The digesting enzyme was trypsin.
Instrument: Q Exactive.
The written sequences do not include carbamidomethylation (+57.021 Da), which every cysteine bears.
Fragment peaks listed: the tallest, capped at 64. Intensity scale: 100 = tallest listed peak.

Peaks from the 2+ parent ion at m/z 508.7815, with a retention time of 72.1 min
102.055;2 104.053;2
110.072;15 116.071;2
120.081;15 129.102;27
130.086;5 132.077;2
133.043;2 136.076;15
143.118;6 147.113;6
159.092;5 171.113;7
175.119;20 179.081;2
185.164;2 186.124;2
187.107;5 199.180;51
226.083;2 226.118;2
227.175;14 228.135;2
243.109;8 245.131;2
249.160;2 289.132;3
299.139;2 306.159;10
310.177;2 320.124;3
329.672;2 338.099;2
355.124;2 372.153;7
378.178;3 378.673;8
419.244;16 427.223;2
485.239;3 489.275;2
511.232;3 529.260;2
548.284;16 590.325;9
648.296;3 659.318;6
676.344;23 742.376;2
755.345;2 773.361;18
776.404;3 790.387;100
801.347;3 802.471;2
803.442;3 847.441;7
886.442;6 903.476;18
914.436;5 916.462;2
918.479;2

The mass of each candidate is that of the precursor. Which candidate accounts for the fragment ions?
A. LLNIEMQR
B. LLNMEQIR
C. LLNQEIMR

Pick C, LLNQEIMR. Series b and y, matched ions: 5 for A, 5 for B and 8 for C.

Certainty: near certain, 99%
Annotation: 175.119 (y1); 306.159 (y2); 419.244 (y3); 548.284 (y4); 676.344 (y5); 790.387 (y6); 903.476 (y7); 227.175 (b2); 289.132 (y2-NH3); 659.318 (y5-NH3); 329.672 (y5-H2O(2+)); 773.361 (y6-NH3); 886.442 (y7-NH3); 199.180 (a2); 228.135 (int. LN); 243.109 (int. NQ); 245.131 (int. IM); 372.153 (int. NQE); 485.239 (int. LNQE); 102.055 (immonium E); 104.053 (immonium M)